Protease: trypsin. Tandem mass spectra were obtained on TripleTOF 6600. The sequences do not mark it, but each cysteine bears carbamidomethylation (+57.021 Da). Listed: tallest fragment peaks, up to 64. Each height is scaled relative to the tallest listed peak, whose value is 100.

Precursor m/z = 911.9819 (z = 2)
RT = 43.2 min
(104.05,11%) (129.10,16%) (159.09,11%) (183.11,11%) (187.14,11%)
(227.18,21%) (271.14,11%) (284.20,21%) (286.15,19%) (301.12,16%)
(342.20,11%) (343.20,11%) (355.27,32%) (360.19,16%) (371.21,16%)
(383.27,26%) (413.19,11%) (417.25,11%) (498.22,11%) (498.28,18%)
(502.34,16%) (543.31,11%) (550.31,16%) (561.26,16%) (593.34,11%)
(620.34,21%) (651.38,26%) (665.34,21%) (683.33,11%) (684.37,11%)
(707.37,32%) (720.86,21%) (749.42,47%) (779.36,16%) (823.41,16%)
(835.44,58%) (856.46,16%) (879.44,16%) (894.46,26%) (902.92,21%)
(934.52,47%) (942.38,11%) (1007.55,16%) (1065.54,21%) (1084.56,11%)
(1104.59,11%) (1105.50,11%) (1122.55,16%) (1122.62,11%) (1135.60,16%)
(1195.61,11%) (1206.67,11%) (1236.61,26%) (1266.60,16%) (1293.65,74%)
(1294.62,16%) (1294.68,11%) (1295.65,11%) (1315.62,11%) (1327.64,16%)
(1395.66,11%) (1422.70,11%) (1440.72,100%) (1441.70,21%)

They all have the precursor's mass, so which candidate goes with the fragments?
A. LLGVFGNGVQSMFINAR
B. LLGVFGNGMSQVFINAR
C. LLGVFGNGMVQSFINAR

C fits best.

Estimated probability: 99%
Peak identities:
1440.72  y13
1293.65  y12
835.44  y7
934.52  y8
707.37  y6
383.27  b4
1236.61  y11
1065.54  y9
227.18  b2
284.20  b3
720.86  y13++
360.19  y3
1122.55  y10
104.05  Imm-M
417.25  int. LGVF
684.37  b7-NH3
1104.59  y10-H2O
1422.70  y13-H2O